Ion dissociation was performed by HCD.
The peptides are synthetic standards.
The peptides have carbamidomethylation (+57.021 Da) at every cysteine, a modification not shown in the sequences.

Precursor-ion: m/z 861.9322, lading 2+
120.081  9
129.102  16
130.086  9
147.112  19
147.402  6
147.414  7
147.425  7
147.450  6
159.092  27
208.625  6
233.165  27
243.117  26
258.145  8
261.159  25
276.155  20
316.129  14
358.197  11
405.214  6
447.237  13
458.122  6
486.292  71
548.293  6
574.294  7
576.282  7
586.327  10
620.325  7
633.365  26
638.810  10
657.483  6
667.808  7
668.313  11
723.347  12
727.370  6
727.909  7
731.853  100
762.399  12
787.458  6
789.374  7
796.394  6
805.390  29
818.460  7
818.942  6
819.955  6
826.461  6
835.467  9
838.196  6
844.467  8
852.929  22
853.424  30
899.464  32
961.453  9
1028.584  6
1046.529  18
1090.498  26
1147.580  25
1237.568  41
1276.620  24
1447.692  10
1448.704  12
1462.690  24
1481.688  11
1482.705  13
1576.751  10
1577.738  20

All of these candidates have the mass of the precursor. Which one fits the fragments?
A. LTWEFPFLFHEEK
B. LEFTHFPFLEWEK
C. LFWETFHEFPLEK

Selected: C, LFWETFHEFPLEK. b and y ions matched to peaks: 6 for A, 5 for B and 23 for C.

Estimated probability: 0.99
Annotation: imm. F (120.08), y1-H2O (129.10), y1-NH3 (130.09), y1 (147.11), imm. W (159.09), a2 (233.17), y2-H2O (258.15), b2 (261.16), y2 (276.16), internal WE (316.13), b3 (447.24), y4 (486.29), y9++ (574.29), b4 (576.28), y5 (633.37), y10++ (638.81), b10++ (667.81), y11-NH3++ (723.35), y11++ (731.85), y6 (762.40), y12-H2O++ (796.39), y12++ (805.39), prec-H2O++ (852.93), prec-NH3++ (853.42), y7 (899.46), b7 (961.45), y8 (1046.53), b8 (1090.50), y9 (1147.58), b9 (1237.57), y10 (1276.62), b11 (1447.69), b11 isotope (1448.70), y11 (1462.69), b12 (1576.75)